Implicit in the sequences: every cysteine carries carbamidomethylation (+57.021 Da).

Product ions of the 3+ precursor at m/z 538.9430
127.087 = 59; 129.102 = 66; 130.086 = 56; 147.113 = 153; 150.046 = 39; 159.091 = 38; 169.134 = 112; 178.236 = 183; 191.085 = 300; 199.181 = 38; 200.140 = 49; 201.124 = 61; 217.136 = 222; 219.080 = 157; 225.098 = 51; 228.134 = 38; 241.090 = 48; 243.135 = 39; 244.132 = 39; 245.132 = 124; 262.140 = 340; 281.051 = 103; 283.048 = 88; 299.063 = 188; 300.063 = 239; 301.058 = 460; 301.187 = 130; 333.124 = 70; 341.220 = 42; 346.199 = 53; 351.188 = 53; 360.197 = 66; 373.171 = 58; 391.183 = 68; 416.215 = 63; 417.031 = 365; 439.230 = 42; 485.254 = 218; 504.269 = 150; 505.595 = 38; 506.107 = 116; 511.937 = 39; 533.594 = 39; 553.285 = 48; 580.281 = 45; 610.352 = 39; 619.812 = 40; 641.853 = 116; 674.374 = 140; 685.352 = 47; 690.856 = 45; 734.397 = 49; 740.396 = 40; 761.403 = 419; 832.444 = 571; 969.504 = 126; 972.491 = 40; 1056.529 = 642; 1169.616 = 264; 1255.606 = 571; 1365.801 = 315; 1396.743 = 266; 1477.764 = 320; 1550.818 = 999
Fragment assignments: 147.11 y1; 262.14 y2; 391.18 y3; 504.27 y4; 674.37 y6; 761.40 y7; 832.44 y8; 969.50 y9; 485.25 y9++; 1056.53 y10; 1169.62 y11; 641.85 y12++; 1396.74 y13; 734.40 y14++; 219.08 b2; 333.12 b3; 129.10 y1-H2O; 130.09 y1-NH3; 244.13 y2-H2O; 373.17 y3-H2O; 191.09 a2; 200.14 int(NL-CO); 201.12 int(LS); 225.10 int(SH); 228.13 int(NL); 243.14 int(LE); 341.22 int(NLL)
Likeliest peptide: M[+15.9949]ANLLSHASGILEDK
Conf.: 99%
Mods: oxidation on M1 | Chemical formula: C68H115N19O24S | Cleavages seen: 13 of 14 | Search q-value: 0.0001 | Protein match: Ribonuclease P protein subunit p25-like protein (LOC113504430, A0A7E5WPA4) | Protein positions: 39-53 | Species: Trichoplusia ni | Measured neutral mass: 1613.807 Da

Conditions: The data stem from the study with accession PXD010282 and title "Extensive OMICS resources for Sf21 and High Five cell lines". Species listed for the study: Spodoptera frugiperda and Trichoplusia ni. Experimental condition: strain: High Five; material: cells; extract: tryptic peptides, high pH reversed-phase prefractionated; method: MaxQuant Andromeda peak list, HCD FTMS. The sample was digested using trypsin. Charge deconvolution was applied to those fragments whose charge was readable.